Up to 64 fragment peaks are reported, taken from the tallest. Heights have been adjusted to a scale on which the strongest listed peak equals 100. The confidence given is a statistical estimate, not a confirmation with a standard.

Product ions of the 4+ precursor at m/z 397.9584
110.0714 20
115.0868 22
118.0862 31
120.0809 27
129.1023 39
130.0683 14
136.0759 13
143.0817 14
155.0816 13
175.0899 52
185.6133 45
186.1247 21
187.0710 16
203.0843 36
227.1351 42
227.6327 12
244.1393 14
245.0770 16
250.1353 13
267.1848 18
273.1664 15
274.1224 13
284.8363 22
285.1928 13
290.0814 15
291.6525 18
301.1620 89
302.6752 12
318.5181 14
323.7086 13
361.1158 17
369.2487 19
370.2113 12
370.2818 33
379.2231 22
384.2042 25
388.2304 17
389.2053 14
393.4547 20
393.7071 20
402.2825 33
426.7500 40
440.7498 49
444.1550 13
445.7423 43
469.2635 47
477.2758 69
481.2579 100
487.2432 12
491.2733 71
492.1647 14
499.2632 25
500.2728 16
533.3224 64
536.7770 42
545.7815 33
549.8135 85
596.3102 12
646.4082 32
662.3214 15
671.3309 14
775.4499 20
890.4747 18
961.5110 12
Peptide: SRGPTEADELMKRV
Estimated confidence: 0.99
Other contenders: none found
Modified residues: none
Calculated monoisotopic mass: 1587.8039 Da
Matched intensity: 39%
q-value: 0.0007
From protein: Glucose-6-phosphate 1-dehydrogenase (G6PD, P11413)
Precursor neutral mass: 1587.804 Da
Order not shown by the fragments: S1-R2, K12-R13
What each peak is: 118.09 y1, 244.14 b2, 250.14 b5^2, 273.17 a3, 301.16 b3, 323.71 y5^2, 379.22 y6-H2O^2, 388.23 y6^2, 393.45 p-H2O^4, 393.71 p-H2O^4 M+1, 402.28 y3, 445.74 y7^2, 481.26 y8^2, 499.26 b5, 533.32 y4, 536.78 y9-H2O^2, 545.78 y9^2, 596.31 y10^2, 646.41 y5, 775.45 y6, 890.47 y7, 961.51 y8

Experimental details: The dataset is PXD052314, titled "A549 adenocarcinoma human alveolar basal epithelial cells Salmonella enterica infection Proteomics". Species listed for the study: Escherichia coli and Homo sapiens. Conditions of this sample: strain: A549; material: cells. No digest: the peptides were measured without adding a protease. Spectra were acquired by HCD fragmentation; the instrument was Orbitrap Exploris 480.